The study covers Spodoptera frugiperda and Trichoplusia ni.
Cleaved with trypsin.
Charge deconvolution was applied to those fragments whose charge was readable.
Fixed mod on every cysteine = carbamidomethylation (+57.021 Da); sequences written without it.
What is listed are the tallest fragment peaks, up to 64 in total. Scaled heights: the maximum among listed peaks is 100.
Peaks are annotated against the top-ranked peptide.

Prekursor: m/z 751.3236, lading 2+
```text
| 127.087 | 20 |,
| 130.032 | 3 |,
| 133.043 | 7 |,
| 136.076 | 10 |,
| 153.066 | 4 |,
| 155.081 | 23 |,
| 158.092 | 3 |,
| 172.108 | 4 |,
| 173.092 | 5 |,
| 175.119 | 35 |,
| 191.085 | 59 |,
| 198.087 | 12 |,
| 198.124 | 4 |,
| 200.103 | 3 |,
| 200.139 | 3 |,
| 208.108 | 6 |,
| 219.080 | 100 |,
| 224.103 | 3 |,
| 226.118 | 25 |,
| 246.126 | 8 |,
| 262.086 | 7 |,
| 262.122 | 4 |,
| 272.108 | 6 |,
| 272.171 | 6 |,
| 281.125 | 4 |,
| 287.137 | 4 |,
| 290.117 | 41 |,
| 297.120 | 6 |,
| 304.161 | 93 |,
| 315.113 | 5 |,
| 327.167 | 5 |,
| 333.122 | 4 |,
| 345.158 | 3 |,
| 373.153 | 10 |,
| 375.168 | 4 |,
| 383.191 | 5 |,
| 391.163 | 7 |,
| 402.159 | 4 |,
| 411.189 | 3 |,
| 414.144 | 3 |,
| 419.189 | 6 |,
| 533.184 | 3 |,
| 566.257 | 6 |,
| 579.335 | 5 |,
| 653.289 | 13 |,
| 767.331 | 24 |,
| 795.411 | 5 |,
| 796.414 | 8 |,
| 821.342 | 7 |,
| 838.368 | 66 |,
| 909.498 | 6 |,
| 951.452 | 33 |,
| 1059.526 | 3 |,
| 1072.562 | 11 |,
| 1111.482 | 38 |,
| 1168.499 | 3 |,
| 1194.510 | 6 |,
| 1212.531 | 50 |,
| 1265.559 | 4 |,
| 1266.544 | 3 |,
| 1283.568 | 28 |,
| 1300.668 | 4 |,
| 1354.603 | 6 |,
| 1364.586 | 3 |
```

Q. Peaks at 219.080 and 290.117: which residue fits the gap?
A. A residue mass of 71.037, that of alanine (A), matches the observed gap of 71.037.

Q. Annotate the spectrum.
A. 175.119 [y1], 304.161 [y2], 419.189 [y3], 566.257 [y4], 653.289 [y5], 767.331 [y6], 838.368 [y7], 951.452 [y8], 1111.482 [y9], 1212.531 [y10], 1283.568 [y11], 1354.603 [y12], 219.080 [b2], 290.117 [b3], 391.163 [b4], 158.092 [y1-NH3], 287.137 [y2-NH3], 402.159 [y3-NH3], 375.168 [y6-H2O^2+], 821.342 [y7-NH3], 1194.510 [y10-H2O], 1265.559 [y11-H2O], 1266.544 [y11-NH3], 155.081 [b2-CH4SO], 226.118 [b3-CH4SO], 272.108 [b3-H2O], 327.167 [b4-CH4SO], 373.153 [b4-H2O], 533.184 [b5-H2O], 191.085 [a2], 262.122 [a3], 173.092 [internal-AT], 262.086 [internal-TC], 315.113 [internal-ATC-H2O], 333.122 [internal-ATC], 345.158 [internal-CIA], 133.043 [Imm-C(cam)]

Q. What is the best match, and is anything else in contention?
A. M(ox)AATCIANSFDER, confident, 99%